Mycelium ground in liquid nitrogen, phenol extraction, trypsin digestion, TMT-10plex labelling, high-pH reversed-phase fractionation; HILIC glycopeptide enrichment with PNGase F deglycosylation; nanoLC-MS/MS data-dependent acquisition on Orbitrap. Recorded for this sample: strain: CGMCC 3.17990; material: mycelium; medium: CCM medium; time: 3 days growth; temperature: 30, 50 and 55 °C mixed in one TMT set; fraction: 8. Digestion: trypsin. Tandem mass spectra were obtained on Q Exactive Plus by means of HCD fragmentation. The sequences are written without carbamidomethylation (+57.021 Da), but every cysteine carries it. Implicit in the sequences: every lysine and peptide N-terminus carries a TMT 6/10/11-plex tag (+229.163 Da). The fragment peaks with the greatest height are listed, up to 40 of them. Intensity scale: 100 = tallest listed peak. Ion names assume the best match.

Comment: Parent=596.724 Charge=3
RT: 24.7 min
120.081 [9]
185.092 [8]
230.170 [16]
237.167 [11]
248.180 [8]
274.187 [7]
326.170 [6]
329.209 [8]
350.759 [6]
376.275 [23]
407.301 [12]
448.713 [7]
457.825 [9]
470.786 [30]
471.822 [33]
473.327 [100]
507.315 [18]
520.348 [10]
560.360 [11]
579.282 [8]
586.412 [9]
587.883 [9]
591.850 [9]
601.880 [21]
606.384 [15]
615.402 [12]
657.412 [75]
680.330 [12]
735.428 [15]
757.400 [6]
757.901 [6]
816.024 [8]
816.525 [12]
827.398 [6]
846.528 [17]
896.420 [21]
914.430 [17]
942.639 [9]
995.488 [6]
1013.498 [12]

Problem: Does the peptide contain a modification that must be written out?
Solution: No.

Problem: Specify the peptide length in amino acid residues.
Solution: A total of 9 residues.

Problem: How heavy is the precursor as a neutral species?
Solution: It is 1787.150 Da, since (m/z − 1.00728) × 3 gives that value.

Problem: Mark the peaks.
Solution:
230.170,cleaved tag
237.167,y2²⁺
350.759,b2²⁺
376.275,y1
407.301,b3²⁺
471.822,b4²⁺
473.327,y2
520.348,b5²⁺
586.412,y3
601.880,b6²⁺
846.528,y5
942.639,b4

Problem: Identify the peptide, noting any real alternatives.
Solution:
#1 KLLEPYLPK: 0.99

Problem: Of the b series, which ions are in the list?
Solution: b2, b3, b4, b5 and b6.